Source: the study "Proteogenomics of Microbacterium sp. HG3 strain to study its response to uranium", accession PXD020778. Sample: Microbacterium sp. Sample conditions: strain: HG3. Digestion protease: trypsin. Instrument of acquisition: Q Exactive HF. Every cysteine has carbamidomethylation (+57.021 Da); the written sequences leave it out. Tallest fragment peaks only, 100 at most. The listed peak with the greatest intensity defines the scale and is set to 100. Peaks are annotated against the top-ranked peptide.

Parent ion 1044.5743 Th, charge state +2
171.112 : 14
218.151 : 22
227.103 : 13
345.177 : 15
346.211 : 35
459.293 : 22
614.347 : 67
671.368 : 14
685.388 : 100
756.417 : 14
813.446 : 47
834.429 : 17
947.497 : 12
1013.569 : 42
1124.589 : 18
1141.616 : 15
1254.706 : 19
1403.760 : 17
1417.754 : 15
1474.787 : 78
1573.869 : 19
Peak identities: 218.151 [y2 +AK], 346.211 [y3 +Q], 459.293 [y4 +I], 685.388 [y6 +PE], 756.417 [y7 +A], 813.446 [y8 +G], 1013.569 [y10 +SL], 1141.616 [y11 +Q], 1254.706 [y12 +I], 1417.754 [y13 +Y], 1474.787 [y14 +G], 1573.869 [y15 +V], 171.112 [b2 +GI], 614.347 [b6], 671.368 [b7 +G], 834.429 [b8 +Y], 1403.760 [b14], 1124.589 [y11-NH3], 227.103 [internal PE], 345.177 [internal TDK]
Best match: GITDKVGYIQSLGAPEIQAK
Confidence in the match: 0.99
Precursor error: +3.7 ppm
Matched intensity: 98%
Cleavages seen: 13 of 19
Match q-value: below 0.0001
Precursor neutral mass: 2087.134 Da
Residues whose order the peaks leave open: G1-I2, T3-K5, S11-L12, P15-E16, A19-K20